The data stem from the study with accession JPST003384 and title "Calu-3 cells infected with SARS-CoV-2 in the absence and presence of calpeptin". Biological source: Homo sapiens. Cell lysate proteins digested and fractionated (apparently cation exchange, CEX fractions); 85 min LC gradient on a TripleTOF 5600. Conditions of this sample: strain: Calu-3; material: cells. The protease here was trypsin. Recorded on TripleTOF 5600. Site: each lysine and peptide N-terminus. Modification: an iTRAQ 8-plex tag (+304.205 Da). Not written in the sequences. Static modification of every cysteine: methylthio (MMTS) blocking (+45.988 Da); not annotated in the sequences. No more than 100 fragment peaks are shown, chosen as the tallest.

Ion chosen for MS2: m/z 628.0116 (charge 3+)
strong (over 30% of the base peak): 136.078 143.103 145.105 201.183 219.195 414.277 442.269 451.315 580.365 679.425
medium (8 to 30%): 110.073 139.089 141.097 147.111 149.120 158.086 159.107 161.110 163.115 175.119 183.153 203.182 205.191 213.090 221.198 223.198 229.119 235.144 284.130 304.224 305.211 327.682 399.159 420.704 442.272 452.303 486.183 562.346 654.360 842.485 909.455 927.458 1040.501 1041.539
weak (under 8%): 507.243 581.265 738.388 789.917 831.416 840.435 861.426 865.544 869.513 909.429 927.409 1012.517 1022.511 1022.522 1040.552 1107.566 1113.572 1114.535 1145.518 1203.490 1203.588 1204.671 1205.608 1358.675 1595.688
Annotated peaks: 451.315 is y1; 580.365 is y2; 679.425 is y3; 842.485 is y4; 442.272 is b1; 654.360 is b3; 327.682 is b3++; 420.704 is b5++; 927.458 is b6; 1040.552 is b7; 1203.588 is b8; 562.346 is y2-H2O; 909.429 is b6-H2O; 1022.522 is b7-H2O; 414.277 is a1; 486.183 is int PDADS; 110.073 is immonium H; 136.078 is immonium Y; 305.211 is cleaved tag
Peptide call: HPDADSLYVEK, probability 0.99
Modifications: only the fixed ones; Formula: C70[13C]14H132N20[15N]2O26; Theoretical neutral mass: 1881.0094 Da; Precursor error: +1.9 ppm; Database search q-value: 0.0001; From protein: Tyrosine--tRNA ligase, cytoplasmic (YARS1, P54577); Location: 381-391; Neutral mass: 1881.013 Da; Residues whose order the peaks leave open: P2-D3, A4-D5